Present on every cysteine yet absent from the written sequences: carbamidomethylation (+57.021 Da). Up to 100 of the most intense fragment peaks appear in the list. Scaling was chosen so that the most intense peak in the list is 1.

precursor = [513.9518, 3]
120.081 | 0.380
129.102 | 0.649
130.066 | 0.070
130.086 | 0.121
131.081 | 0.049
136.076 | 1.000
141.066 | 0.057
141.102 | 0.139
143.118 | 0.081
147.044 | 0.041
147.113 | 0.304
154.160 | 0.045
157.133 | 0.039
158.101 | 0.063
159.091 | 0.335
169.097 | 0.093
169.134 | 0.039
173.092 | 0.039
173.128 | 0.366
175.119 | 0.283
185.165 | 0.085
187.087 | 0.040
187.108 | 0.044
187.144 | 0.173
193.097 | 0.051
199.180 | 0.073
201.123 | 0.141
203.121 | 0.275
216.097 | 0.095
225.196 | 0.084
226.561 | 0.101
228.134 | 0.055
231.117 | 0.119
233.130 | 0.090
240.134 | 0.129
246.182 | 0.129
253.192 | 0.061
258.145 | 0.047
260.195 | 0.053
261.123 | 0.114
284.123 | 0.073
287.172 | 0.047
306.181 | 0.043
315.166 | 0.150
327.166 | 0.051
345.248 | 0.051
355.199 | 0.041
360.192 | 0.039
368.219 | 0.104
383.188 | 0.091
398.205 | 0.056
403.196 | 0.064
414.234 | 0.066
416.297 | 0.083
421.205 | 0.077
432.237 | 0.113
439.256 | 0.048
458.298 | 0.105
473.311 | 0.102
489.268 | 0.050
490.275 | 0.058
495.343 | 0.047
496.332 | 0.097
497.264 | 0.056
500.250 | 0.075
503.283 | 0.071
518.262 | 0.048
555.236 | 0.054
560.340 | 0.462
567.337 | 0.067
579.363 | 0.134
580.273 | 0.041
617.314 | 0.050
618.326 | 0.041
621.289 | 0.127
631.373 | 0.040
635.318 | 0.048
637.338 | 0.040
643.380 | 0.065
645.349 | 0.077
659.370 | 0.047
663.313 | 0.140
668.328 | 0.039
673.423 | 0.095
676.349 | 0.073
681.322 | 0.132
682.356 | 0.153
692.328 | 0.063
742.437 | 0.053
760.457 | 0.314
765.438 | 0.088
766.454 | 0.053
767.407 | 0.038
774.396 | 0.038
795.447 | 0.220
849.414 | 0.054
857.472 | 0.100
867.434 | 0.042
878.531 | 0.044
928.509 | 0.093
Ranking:
#1 EKYPYVSISGAVVK 0.99
PTMs: none
Explained intensity: 43%
From protein: Diguanylate cyclase (GGDEF) domain-containing protein (Ferpe_0472, H9UAR8)
Residues: 503-516
Measured neutral mass: 1538.834 Da
Order taken from the database: E1-K2, G10-A11
Labelled peaks: 129.102 (y1-H2O) | 130.086 (y1-NH3) | 136.076 (Y immonium) | 147.113 (y1) | 173.128 (y3++) | 216.097 (int SGA) | 228.134 (int GAV) | 240.134 (b2-H2O) | 246.182 (y2) | 258.145 (b2) | 315.166 (int SGAV) | 345.248 (y3) | 360.192 (int PYV) | 403.196 (b3-H2O) | 421.205 (b3) | 473.311 (y5) | 500.250 (b4-H2O) | 503.283 (y10-NH3++) | 518.262 (b4) | 560.340 (y6) | 663.313 (b5-H2O) | 673.423 (y7) | 681.322 (b5) | 742.437 (y8-H2O) | 760.457 (y8) | 849.414 (b7-H2O) | 867.434 (b7)

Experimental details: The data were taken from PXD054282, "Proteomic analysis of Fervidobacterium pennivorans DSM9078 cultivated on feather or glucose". The biological material was derived from Fervidobacterium pennivorans DSM 9078. Sample details: strain: DSM 9078; genome: CP003260. The protein sample was treated with trypsin for digestion. These spectra were measured on Orbitrap Exploris 480.